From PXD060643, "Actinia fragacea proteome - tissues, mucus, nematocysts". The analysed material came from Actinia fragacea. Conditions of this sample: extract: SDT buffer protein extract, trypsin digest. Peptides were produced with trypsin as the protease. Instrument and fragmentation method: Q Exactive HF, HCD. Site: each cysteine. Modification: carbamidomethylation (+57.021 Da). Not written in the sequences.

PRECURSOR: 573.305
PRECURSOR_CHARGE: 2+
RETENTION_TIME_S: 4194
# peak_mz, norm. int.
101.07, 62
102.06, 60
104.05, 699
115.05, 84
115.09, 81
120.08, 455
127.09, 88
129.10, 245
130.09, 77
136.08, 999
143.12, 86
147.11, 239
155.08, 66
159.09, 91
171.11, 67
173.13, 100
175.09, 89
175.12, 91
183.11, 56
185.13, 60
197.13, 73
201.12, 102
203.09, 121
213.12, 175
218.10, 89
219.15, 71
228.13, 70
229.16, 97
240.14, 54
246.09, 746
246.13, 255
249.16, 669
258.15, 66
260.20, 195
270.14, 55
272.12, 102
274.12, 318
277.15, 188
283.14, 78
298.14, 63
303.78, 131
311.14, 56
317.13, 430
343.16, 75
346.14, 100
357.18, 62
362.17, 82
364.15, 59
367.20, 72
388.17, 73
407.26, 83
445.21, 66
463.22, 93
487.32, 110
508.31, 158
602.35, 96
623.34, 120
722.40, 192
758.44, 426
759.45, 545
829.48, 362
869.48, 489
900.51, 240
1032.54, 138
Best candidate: (+43.01)-AMAAGVDNLLK
Posterior probability: 0.90
Close rivals: n/a
Modifications: carbamylation on the N-terminus; Molecular formula: C48H84N14O16S; Calculated monoisotopic mass: 1144.5910 Da; Intensity explained: 40%; Cleavages seen: 8 of 10; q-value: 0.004; Source protein: Alpha-adducin-like (LOC116296815, A0A6P8HWJ8); Residues: 304-314; Order taken from the database: G5-V6, N8-L9
Fragment assignments: imm M 104.05; b1 115.05; y1-H2O 129.10; y1-NH3 130.09; y1 147.11; a2 218.10; int AGV 228.13; b2 246.09; y2 260.20; int GVD 272.12; int MAA 274.12; b3 317.13; int DNL 343.16; b4 388.17; y4 487.32; y5 602.35; y7 758.44; y8 829.48; y9 900.51